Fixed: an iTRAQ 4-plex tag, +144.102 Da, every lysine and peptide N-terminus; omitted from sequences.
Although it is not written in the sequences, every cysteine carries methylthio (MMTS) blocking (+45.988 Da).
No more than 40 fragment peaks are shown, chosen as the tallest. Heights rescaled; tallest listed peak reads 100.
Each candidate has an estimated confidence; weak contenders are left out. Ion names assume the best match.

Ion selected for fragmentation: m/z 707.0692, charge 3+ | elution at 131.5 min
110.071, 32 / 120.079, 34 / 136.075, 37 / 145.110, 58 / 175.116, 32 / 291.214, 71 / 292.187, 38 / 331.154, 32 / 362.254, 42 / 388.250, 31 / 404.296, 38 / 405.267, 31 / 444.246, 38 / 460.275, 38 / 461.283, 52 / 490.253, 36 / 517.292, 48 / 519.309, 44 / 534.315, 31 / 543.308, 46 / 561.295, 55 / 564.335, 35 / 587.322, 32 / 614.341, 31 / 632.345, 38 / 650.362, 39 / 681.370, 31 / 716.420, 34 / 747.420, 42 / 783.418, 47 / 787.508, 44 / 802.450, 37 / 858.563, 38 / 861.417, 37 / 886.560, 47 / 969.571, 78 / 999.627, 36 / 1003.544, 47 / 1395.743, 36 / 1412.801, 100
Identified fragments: 145.110 cleaved tag | 291.214 y(1)+ | 404.296 y(2)+ | 632.345 y(4)-H2O+ | 650.362 y(4)+ | 747.420 y(5)+ | 858.563 a(6)+ | 886.560 b(6)+ | 999.627 b(7)+
Ranking:
  EGLKAVIAGMNPMDLK, strong, 90%
Modified residues: only the fixed ones
Error: -2.3 ppm
Matched intensity: 24%
Bonds covered: 6 of 15
From protein: Chaperonin GroEL (groEL, B5EN19)
Residues: 102-117
Observed mass: 2118.186 Da

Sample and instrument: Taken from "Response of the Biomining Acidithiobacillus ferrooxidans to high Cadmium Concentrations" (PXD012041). The analysed material came from Acidithiobacillus ferrooxidans ATCC 53993. Recorded for this sample: strain: ATCC 53993; material: cells; itraq mix: control (114), adapted to 100 mM CdSO4 (115), 60 min shock in 75 mM CdSO4 (116). Cleavage enzyme: trypsin. The instrument was TripleTOF 5600.